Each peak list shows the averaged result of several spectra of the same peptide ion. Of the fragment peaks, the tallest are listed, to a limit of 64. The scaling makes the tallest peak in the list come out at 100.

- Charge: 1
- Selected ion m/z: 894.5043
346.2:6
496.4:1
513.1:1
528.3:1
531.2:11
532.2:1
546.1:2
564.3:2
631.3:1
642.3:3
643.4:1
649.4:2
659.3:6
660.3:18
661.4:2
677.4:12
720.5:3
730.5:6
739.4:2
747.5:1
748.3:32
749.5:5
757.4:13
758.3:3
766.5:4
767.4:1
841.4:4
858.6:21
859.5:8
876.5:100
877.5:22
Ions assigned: y5 (531.2); y5 iso1 (532.2); b6-H2O (659.3); y6 (660.3); y6 iso1 (661.4); b6 (677.4); b7 (748.3); y7 (757.4); y7 iso1 (758.3); precursor-H2O (876.5)
Proposed sequence: HPESLLAK (99%)
Chemical formula: C40H67N11O12
Monoisotopic mass: 893.4971 Da
Bonds covered: 5 of 7

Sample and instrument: Sampled organism(s): Escherichia coli. Spectra were acquired by CID fragmentation. Fragment tolerance: 0.5 m/z.